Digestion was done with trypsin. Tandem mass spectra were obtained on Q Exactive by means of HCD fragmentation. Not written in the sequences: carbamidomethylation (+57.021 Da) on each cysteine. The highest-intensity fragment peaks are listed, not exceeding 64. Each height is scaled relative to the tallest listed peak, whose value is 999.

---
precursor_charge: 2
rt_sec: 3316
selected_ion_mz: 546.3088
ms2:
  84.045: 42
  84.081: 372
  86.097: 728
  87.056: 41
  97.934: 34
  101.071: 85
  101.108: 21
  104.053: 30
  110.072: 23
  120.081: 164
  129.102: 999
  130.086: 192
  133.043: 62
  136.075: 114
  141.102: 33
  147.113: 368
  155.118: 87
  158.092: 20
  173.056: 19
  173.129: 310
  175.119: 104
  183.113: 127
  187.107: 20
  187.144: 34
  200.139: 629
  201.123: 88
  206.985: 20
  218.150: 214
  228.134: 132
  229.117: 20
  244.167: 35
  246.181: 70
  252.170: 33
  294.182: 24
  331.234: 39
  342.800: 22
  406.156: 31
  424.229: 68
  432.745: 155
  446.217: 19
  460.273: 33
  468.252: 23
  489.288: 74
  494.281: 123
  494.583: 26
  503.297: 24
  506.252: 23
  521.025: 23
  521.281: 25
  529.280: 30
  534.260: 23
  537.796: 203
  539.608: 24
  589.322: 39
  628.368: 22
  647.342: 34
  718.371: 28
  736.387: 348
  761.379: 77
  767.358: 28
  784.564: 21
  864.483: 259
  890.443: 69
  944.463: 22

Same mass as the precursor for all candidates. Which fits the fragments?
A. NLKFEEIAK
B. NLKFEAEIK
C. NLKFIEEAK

Chosen: A (NLKFEEIAK). The counts of b and y ions that match are 12 for A, 9 for B and 9 for C.

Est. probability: 99%
Labelled peaks: imm E-H2O = 84.045, imm K-NH3 = 84.081, imm L/I = 86.097, a1 = 87.056, imm K = 101.108, imm F = 120.081, y1-H2O = 129.102, y1-NH3 = 130.086, y1 = 147.113, a2 = 200.139, y2-NH3 = 201.123, y2 = 218.150, b2 = 228.134, y3 = 331.234, y7-NH3++ = 424.229, y7++ = 432.745, y4 = 460.273, y8++ = 489.288, b4 = 503.297, parent-NH3++ = 537.796, y5 = 589.322, y6-H2O = 718.371, y6 = 736.387, b6 = 761.379, y7 = 864.483